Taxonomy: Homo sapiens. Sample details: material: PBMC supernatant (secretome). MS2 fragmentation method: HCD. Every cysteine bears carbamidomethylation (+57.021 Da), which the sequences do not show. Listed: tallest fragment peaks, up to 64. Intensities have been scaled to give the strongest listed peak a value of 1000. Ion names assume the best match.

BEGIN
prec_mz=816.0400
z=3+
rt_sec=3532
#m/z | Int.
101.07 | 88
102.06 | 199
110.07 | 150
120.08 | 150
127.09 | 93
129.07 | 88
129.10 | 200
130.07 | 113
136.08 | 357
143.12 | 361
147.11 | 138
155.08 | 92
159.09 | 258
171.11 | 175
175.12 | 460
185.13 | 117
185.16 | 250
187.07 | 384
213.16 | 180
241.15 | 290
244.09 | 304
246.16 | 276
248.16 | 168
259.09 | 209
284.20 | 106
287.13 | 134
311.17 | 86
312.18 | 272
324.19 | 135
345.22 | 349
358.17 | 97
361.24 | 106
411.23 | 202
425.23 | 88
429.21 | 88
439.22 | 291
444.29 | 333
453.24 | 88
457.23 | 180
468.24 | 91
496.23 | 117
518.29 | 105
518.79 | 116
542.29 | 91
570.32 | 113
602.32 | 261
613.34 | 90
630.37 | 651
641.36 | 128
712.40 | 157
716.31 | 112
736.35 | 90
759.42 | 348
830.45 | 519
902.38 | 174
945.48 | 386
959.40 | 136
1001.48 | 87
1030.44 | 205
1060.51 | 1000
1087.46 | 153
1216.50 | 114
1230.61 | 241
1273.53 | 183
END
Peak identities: y9 = 1060.51 | y5 = 630.37 | y7 = 830.45 | y1 = 175.12 | y8 = 945.48 | internal GE = 187.07 | internal GI-CO = 143.12 | immonium Y = 136.08 | y3 = 345.22 | y6 = 759.42 | y4 = 444.29 | internal GEG = 244.09 | y2 = 246.16 | immonium W = 159.09 | y11 = 1230.61 | b11 = 1030.44 | immonium E = 102.06 | b14 = 1273.53 | internal GI = 171.11 | b9 = 902.38 | b12 = 1087.46 | immonium H = 110.07 | immonium F = 120.08 | b10 = 959.40 | b5 = 496.23 | b13 = 1216.50 | b7 = 716.31 | a2 = 127.09 | b2 = 155.08 | a5 = 468.24 | internal GA = 129.07 | internal GA-CO = 101.07
Candidate peptides:
- GPFGHGYGEGAGEGIDDAEWVVAR, near certain
Modified residues: none
Molecular formula: C108H152N30O36
Calculated mass: 2445.0986 Da
Share of listed intensity explained: 64%
Protein match: EH domain-containing protein 3 (EHD3, Q9NZN3)
Position in protein: 420-443
Measured neutral mass: 2445.098 Da
Order not shown by the fragments: G1-P2, F3-H5, G6-Y7, G8-E9